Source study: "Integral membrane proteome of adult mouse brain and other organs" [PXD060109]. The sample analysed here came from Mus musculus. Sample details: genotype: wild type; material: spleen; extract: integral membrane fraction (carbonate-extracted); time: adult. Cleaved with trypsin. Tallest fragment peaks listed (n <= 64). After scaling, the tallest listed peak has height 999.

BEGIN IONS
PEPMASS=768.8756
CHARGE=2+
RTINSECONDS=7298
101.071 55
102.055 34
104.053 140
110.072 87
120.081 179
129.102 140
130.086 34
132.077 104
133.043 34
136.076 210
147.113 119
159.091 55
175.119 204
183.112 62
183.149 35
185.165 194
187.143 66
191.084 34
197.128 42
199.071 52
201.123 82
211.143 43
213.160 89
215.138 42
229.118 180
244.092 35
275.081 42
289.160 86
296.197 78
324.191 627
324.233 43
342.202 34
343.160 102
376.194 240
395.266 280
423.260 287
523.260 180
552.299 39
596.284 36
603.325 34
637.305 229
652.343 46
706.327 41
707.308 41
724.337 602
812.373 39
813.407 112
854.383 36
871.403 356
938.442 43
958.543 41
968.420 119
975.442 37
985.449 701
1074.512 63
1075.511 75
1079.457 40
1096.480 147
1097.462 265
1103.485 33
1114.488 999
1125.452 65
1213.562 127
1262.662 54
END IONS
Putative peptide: [-17.0265]-QVLVENFSNFSNR
How sure: almost certain
Modified residues: cyclisation to pyroglutamate on the N-terminus
Molecular formula: C68H101N19O22
Matched intensity: 78%
Protein: Thromboxane-A synthase (Tbxas1, P36423)
Protein positions: 98-110
Precursor neutral mass: 1535.737 Da
Assignments: 1114.488 -> y9, 985.449 -> y8, 324.191 -> b3, 724.337 -> y6, 871.403 -> y7, 423.260 -> b4, 395.266 -> a4, 1097.462 -> y9-NH3, 376.194 -> y3, 637.305 -> y5, 175.119 -> y1, 185.165 -> int. VL-CO, 229.118 -> int. VE, 523.260 -> y4, 120.081 -> immonium F, 1096.480 -> y9-H2O, 1213.562 -> y10, 968.420 -> y8-NH3, 813.407 -> b7, 343.160 -> int. VEN, 213.160 -> int. VL, 289.160 -> y2, 201.123 -> int. VE-CO, 296.197 -> a3, 183.112 -> a2, 101.071 -> immonium Q, 707.308 -> y6-NH3, 706.327 -> y6-H2O, 552.299 -> b5, 854.383 -> y7-NH3, 244.092 -> int. EN, 102.055 -> immonium E, 342.202 -> int. LVE